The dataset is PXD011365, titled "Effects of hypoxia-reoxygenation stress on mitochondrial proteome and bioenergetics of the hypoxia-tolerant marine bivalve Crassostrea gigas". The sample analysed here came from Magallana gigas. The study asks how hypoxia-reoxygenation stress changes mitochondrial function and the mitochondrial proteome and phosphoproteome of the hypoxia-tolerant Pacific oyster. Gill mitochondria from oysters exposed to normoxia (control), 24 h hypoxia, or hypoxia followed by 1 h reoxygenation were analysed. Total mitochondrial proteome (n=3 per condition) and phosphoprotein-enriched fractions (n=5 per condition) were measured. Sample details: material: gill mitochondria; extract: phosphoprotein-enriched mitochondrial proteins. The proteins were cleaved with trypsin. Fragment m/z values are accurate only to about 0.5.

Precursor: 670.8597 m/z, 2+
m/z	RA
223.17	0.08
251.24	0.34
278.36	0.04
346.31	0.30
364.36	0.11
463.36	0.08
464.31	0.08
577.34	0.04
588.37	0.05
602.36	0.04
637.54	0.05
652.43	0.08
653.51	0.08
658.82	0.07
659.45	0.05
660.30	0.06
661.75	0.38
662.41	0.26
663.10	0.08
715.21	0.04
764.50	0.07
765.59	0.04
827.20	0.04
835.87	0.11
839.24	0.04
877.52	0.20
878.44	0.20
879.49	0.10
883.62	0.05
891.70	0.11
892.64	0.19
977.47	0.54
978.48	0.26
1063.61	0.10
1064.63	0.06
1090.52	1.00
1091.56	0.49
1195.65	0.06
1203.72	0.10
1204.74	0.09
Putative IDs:
1) HLIVNSNVWMK (firm)
Monoisotopic mass: 1339.7071 Da | Bond coverage: 7 of 10 | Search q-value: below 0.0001 | Observed mass: 1339.705 Da
Annotation: 223.17 [a2], 251.24 [b2], 278.36 [y2], 346.31 [b3-18], 364.36 [b3], 463.36 [b4], 464.31 [y3], 577.34 [b5], 602.36 [y10^2], 659.45 [y5-18], 660.30 [y5-17], 661.75 [precursor-18^2], 764.50 [y6], 765.59 [y6 isotope], 877.52 [b8], 878.44 [y7], 879.49 [y7 isotope], 977.47 [y8], 978.48 [y8 isotope], 1063.61 [b9], 1064.63 [b9 isotope], 1090.52 [y9], 1091.56 [y9 isotope], 1203.72 [y10], 1204.74 [y10 isotope]